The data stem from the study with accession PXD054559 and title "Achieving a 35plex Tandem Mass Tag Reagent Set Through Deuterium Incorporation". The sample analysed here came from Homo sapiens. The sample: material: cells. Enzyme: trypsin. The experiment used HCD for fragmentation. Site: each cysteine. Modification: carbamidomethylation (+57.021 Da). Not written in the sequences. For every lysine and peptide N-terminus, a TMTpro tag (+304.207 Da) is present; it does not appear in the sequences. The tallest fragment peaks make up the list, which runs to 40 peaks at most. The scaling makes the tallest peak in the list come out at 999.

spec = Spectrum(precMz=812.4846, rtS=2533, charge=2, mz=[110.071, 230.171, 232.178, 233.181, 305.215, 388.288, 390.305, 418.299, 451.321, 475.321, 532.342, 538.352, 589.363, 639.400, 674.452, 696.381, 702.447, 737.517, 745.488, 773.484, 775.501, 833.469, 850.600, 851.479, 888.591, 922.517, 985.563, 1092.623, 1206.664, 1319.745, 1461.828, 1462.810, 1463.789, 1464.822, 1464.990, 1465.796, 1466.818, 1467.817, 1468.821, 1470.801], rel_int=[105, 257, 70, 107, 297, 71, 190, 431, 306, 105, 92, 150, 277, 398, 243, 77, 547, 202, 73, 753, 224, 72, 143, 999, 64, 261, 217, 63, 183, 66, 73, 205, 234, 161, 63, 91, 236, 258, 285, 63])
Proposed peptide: LGGGLAPDTSK
How sure: 0.99
Formula: C59[13C]14H124N14[15N]4O22
Theoretical neutral mass: 1622.9489 Da
Bond coverage: 9 of 10
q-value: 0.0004
Protein: SAM and SH3 domain-containing protein 1 (SASH1, O94885)
Residues: 787-797
Taxon: Homo sapiens
Residues whose order the peaks leave open: P7-D8
Interpreted peaks: intact tag 305.215, a1 390.305, b1 418.299, y1 451.321, b2 475.321, b3 532.342, y2 538.352, b4 589.363, y3 639.400, a5 674.452, b5 702.447, a6 745.488, b6 773.484, y5-H2O 833.469, y5 851.479, y6 922.517, b8 985.563, y8 1092.623, y10 1206.664